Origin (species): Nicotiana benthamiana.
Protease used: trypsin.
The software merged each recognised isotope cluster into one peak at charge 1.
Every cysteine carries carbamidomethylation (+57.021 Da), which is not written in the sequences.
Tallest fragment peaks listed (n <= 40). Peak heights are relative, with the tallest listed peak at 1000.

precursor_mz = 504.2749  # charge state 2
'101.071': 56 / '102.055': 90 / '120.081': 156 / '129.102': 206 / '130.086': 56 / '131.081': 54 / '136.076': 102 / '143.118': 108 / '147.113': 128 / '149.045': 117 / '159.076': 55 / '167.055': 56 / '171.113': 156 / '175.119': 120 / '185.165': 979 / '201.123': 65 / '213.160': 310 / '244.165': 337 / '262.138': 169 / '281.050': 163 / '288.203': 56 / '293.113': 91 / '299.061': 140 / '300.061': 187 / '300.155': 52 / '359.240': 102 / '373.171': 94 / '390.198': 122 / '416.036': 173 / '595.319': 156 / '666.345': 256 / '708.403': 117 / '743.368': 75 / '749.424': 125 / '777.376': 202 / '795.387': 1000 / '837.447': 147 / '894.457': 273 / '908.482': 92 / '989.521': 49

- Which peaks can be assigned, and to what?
  147.113 [y1 +K] | 262.138 [y2 +D] | 390.198 [y3 +Q] | 666.345 [y5 +YL] | 795.387 [y6 +E] | 894.457 [y7 +V] | 213.160 [b2 +LV] | 129.102 [y1-18] | 130.086 [y1-17] | 373.171 [y3-17] | 777.376 [y6-18] | 185.165 [a2] | 293.113 [EY internal] | 101.071 [immonium Q] | 102.055 [immonium E] | 136.076 [immonium Y]

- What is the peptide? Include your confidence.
  LVEYLQDK [99%]

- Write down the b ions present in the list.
  b2.